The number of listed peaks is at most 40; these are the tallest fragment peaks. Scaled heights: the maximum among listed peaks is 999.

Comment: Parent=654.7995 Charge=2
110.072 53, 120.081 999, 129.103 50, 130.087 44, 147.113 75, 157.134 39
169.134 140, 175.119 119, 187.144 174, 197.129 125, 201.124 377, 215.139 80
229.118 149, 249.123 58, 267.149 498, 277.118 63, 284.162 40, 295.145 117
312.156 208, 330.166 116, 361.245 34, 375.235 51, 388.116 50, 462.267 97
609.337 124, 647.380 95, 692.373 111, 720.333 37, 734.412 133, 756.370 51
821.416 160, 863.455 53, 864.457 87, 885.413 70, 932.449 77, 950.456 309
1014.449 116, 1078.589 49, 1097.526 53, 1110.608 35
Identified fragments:
175.119	y1 +R
375.235	y3 +TV
462.267	y4 +S
609.337	y5 +F
756.370	y6 +M(+15.99)
885.413	y7 +E
1014.449	y8 +E
295.145	b2 +FF
692.373	y6-CH4SO
821.416	y7-CH4SO
950.456	y8-CH4SO
1097.526	y9-CH4SO
267.149	a2
201.124	int TV
249.123	int FE-CO
277.118	int FE
120.081	imm. F
Best match: FFEEM(+15.99)FSTVR - firm, 99%
Chemical formula: C60H85N13O18S
Calculated monoisotopic mass: 1307.5856 Da
Explained intensity: 63%
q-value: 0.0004
Measured neutral mass: 1307.584 Da
Order taken from the database: T8-V9

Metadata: Species in the dataset: Spodoptera frugiperda and Trichoplusia ni. The sample: strain: Sf21; material: cells; extract: tryptic peptides, high pH reversed-phase prefractionated; method: MaxQuant Andromeda peak list, HCD FTMS. The proteins had been digested by trypsin. Where isotope peaks gave a fragment's charge, it was converted to its singly charged m/z.